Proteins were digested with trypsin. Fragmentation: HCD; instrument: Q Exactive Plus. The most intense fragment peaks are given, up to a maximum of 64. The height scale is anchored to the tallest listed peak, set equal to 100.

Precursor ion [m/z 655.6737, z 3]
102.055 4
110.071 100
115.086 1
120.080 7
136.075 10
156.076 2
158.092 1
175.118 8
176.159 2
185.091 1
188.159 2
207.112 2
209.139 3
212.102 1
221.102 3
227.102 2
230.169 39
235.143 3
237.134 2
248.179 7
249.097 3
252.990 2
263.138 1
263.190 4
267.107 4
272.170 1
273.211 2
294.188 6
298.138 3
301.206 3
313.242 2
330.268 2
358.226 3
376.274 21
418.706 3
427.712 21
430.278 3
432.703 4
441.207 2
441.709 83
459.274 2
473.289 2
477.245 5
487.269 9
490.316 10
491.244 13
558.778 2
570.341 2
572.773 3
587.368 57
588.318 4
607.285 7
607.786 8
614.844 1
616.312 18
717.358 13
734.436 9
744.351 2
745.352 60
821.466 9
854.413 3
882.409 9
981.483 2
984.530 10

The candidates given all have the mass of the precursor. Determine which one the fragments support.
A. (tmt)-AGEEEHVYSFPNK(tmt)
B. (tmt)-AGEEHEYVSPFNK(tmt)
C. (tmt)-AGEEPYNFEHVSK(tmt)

A: (tmt)-AGEEEHVYSFPNK(tmt).

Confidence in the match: 0.99
Assignments:
H immonium: 110.071
b6++: 441.709
b5: 745.352
y3: 587.368
intact tag: 230.169
y1: 376.274
b4: 616.312
b7++: 491.244
a5: 717.358
Y immonium: 136.075
y6: 984.530
y2: 490.316
b3: 487.269
y5: 821.466
b6: 882.409
y4: 734.436
b9-H2O++ iso1: 607.786
b9-H2O++: 607.285
F immonium: 120.080
y3++: 294.188
b6-H2O++: 432.703
a4: 588.318
E immonium: 102.055
int EH: 267.107
b1: 301.206
b8++: 572.773
a6: 854.413
b2: 358.226
int HV-CO: 209.139
int EH-H2O: 249.097
int VY-CO: 235.143
int HV: 237.134
y3-NH3: 570.341
a1: 273.211
b7: 981.483
a3: 459.274
y2-NH3: 473.289
int PN: 212.102
int VY: 263.138